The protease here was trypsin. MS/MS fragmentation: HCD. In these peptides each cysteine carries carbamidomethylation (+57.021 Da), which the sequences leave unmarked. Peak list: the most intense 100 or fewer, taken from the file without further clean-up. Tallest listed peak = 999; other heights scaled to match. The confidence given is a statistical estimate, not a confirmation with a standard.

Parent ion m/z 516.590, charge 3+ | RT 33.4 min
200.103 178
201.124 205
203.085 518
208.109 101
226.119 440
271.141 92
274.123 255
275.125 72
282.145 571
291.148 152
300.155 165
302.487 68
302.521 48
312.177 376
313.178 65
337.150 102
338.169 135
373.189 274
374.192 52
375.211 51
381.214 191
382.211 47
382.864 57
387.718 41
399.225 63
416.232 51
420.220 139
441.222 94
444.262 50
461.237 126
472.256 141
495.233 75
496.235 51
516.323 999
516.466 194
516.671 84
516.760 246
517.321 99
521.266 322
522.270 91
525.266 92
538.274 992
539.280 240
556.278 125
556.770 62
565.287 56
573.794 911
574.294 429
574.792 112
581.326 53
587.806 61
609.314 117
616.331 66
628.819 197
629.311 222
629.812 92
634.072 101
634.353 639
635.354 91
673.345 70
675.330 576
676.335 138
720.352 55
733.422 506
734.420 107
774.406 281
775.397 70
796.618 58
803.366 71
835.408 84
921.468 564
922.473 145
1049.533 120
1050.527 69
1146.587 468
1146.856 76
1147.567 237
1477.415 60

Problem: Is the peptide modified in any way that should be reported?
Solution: No modification to report.

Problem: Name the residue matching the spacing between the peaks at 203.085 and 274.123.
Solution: The separation is 71.038, consistent with alanine (A) at residue mass 71.037.

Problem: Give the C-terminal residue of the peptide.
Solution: Arginine, written R.

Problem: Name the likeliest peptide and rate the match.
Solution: MAAQPQFVHPEHR (prob. 99%)

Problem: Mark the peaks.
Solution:
200.10 → int AQ
203.09 → b2
226.12 → int QP
271.14 → int AAQ
274.12 → b3
275.13 → b3 isotope
312.18 → y2
313.18 → y2 isotope
338.17 → y5^2
373.19 → int PQF
374.19 → int PQF isotope
441.22 → y3
461.24 → y7^2
472.26 → int PQFV
525.27 → y8^2
538.27 → y4
539.28 → y4 isotope
565.29 → y9-NH3^2
573.79 → y9^2
574.29 → y9^2 isotope
574.79 → y9^2 2nd isotope
609.31 → int PQFVH
628.82 → y10-H2O^2
629.31 → y10-NH3^2
629.81 → y10-NH3^2 isotope
673.35 → y11^2
675.33 → y5
676.34 → y5 isotope
774.41 → y6
921.47 → y7
922.47 → y7 isotope
1049.53 → y8
1050.53 → y8 isotope
1146.59 → y9

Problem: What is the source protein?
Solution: Calsyntenin-1 (CLSTN1, O94985), residues 825 to 837.

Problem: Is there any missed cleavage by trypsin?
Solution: Zero.